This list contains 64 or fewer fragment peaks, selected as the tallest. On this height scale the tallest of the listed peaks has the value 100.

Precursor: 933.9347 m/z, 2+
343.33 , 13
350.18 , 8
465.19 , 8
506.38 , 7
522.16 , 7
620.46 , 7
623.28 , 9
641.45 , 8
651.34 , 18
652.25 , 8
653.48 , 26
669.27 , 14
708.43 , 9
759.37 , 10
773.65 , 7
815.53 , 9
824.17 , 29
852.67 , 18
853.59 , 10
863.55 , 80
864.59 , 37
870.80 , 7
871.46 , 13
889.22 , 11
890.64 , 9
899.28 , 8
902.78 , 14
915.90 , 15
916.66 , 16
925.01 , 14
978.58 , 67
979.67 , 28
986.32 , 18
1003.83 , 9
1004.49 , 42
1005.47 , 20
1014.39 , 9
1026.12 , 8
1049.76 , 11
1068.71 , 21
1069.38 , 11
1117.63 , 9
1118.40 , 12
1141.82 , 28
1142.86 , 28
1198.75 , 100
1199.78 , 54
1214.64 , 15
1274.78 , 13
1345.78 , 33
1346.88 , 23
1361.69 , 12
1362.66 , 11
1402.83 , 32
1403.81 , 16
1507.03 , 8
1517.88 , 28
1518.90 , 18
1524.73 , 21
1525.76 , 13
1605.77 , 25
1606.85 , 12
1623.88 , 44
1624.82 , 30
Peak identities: 343.33 -> y3, 506.38 -> y4, 653.48 -> y5, 863.55 -> y7, 978.58 -> y8, 1141.82 -> y9, 1198.75 -> y10, 1345.78 -> y11, 1402.83 -> y12, 1517.88 -> y13, 824.17 -> y14(2+), 852.67 -> y15(2+), 350.18 -> b3, 465.19 -> b4, 522.16 -> b5, 669.27 -> b6, 1004.49 -> b9, 1214.64 -> b11, 1361.69 -> b12, 1524.73 -> b13, 1623.88 -> b14, 651.34 -> b6-H2O, 708.43 -> b7-H2O, 871.46 -> b8-H2O, 1605.77 -> b14-H2O, 641.45 -> a6, 925.01 -> precursor-H2O(2+), 864.59 -> y7 M+1, 979.67 -> y8 M+1, 1005.47 -> b9 M+1, 1199.78 -> y10 M+1, 1346.88 -> y11 M+1, 1362.66 -> b12 M+1, 1403.81 -> y12 M+1, 1518.90 -> y13 M+1, 1525.76 -> b13 M+1, 1606.85 -> b14-H2O M+1, 1624.82 -> b14 M+1
Top candidate: YGEN[Deamidated]GFGYDPIFYVPK
Certainty: very high, 98%
Mods: deamidation on N4
Share of listed intensity explained: 77%
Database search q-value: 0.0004
Residues whose order the peaks leave open: P10-I11, P15-K16

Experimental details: The sample was taken from Staphylococcus aureus subsp. aureus str. Newman. Sample details: strain: Newman; material: cells; medium: chemically defined medium without methionine; treatment: methionine addition after methionine deprivation; dose: 10 mM methionine; time: 60 min after methionine addition; method: Orbitrap Elite, label-free. Peptides were produced with trypsin as the protease. Acquired with CID fragmentation. Fragments were measured at unit resolution, so match them within 0.5 m/z.